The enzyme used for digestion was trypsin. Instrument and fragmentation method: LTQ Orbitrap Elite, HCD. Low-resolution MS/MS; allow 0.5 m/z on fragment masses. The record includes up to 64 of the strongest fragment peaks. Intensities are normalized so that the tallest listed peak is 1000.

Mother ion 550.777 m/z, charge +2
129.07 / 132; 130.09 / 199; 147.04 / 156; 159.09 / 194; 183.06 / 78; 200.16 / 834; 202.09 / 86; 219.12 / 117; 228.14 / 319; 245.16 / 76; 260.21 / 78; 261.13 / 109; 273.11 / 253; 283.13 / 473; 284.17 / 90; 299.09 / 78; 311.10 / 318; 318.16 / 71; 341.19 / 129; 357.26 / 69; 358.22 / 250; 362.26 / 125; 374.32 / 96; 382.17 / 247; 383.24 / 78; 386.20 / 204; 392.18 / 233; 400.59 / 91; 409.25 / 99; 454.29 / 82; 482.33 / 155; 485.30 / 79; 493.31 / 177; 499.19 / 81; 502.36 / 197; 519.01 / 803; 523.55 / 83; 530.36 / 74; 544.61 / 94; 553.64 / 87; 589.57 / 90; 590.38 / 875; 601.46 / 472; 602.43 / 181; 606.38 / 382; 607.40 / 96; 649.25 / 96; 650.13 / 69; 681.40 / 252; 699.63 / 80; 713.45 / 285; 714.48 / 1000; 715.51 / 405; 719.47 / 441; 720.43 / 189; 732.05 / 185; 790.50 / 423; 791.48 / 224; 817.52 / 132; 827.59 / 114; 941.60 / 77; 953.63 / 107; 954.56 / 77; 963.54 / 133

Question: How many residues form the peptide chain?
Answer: 10 residues long.

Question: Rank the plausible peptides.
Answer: M(ox)YAIIMTGGK
How sure: firm
Other contenders: -

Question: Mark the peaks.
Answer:
147.04 → y1
261.13 → y3
362.26 → y4
493.31 → y5
606.38 → y6
719.47 → y7
790.50 → y8
953.63 → y9
311.10 → b2
382.17 → b3
129.07 → y1-18
130.09 → y1-17
590.38 → b5-18
283.13 → a2
383.24 → b3+i
607.40 → y6+i
720.43 → y7+i
791.48 → y8+i

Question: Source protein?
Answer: Large ribosomal subunit protein bL21 (rplU, B8I176, Ruminiclostridium cellulolyticum), residues 1 to 10.